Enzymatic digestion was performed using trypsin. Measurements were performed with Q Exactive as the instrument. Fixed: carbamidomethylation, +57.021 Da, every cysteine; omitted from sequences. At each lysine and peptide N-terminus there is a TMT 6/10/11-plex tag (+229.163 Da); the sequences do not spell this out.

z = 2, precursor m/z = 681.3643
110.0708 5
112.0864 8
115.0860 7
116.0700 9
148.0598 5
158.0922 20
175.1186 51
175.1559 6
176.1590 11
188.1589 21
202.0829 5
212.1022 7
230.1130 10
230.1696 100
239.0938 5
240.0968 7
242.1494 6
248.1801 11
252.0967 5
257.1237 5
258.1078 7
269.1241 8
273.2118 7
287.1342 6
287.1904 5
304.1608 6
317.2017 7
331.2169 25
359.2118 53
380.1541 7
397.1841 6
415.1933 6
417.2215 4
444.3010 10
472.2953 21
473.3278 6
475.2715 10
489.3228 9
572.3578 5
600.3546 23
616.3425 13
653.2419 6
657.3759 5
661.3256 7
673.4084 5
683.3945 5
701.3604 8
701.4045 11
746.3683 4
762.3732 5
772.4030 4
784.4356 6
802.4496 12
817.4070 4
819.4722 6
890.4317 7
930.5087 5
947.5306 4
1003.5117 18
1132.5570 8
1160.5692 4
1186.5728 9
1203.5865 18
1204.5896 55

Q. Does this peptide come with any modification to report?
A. No, none.

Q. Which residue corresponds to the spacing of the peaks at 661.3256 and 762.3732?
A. The interval measures 101.0476 and matches threonine (T), residue mass 101.0477.

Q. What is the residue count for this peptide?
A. Length: 9 residues.

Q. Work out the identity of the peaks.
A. 175.12 = y1 +R; 304.16 = y2 +E; 661.33 = y5 +TQQ; 762.37 = y6 +T; 890.43 = y7 +Q; 1003.51 = y8 +I; 359.21 = b1 +E; 472.30 = b2 +I; 600.35 = b3 +Q; 701.40 = b4 +T; 802.45 = b5 +T; 930.51 = b6 +Q; 158.09 = y1-NH3; 287.13 = y2-NH3; 415.19 = y3-NH3; 683.39 = b4-H2O; 784.44 = b5-H2O; 331.22 = a1; 444.30 = a2; 572.36 = a3; 673.41 = a4; 112.09 = R-NH3 immonium; 230.17 = whole tag

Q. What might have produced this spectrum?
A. EIQTTQQER
Confidence: confident, 99%

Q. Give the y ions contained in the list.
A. y1, y2, y5, y6, y7 and y8.

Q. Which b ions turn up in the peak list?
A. b1, b2, b3, b4, b5 and b6.

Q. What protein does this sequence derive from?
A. Mitotic checkpoint serine/threonine-protein kinase BUB1 beta (BUB1B, O60566), residues 455 to 463.

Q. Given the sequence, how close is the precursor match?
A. Calculated m/z 681.3648 implies an error of -0.7 ppm.